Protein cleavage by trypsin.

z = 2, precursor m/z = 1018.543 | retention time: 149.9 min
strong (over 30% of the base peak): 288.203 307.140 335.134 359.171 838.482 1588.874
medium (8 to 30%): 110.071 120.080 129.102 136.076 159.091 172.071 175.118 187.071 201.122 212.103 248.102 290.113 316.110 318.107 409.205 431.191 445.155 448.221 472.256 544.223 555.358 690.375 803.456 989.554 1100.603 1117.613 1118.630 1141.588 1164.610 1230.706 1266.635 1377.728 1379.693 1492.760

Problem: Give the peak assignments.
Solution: 175.12 y1 +R, 288.20 y2 +L, 690.38 y6, 803.46 y7 +L, 989.55 y9 +SV, 1117.61 y10 +Q, 1230.71 y11 +I, 1588.87 y14 +PNF, 172.07 b1 +(+57.02)-N, 335.13 b2 +Y, 448.22 b3 +L, 1100.60 y10-NH3, 318.11 b2-NH3, 431.19 b3-NH3, 307.14 a2, 201.12 int(LS), 212.10 int(PN), 359.17 int(PNF), 472.26 int(LPNF), 120.08 Imm-F, 136.08 Imm-Y

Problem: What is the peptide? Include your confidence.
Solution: (+57.02)-NYLPNFIQSVLSSIDLR
Posterior probability: 85%
Lower-ranked matches: something else - 15%

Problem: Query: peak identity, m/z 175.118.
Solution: The annotation at m/z 175.118 is y1, which stands for the last residue (R), charge 1+.

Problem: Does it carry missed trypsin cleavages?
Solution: Missed cleavages: none.

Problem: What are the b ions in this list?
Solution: b1, b2 and b3.